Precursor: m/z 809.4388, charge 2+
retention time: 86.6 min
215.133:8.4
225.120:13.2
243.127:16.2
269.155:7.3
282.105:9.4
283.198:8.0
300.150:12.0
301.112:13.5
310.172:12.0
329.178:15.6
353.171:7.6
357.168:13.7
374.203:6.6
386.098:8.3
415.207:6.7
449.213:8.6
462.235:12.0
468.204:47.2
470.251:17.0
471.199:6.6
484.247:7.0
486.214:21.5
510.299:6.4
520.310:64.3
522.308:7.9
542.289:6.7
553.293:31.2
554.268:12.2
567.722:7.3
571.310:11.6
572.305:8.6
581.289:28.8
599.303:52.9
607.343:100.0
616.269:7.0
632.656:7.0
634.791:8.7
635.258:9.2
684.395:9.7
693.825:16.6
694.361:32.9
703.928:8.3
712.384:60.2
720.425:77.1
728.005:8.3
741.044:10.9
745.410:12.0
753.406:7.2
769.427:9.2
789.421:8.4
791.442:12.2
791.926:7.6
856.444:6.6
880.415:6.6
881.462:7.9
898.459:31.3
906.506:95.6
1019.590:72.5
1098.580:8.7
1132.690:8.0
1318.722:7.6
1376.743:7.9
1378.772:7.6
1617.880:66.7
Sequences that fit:
1) ELGADILWLSPIYK (0.99)
PTMs: none
Formula: C78H120N16O21
Calculated mass: 1616.8814 Da
Share of listed intensity explained: 67%
Bond coverage: 8 of 13
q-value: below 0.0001
Residues whose order the peaks leave open: E1-G3, A4-D5, P11-I12, Y13-K14
Interpreted peaks: 225.120 (b2-18); 300.150 (b3); 310.172 (y2); 374.203 (int PIY); 468.204 (b5-18); 486.214 (b5); 510.299 (y8^2); 520.310 (y4); 571.310 (a6); 581.289 (b6-18); 599.303 (b6); 607.343 (y5); 694.361 (b7-18); 712.384 (b7); 720.425 (y6); 898.459 (b8); 906.506 (y7); 1019.590 (y8); 1098.580 (b10); 1132.690 (y9); 1318.722 (y11); 1617.880 (precursor)

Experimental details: The enzyme used for digestion was trypsin.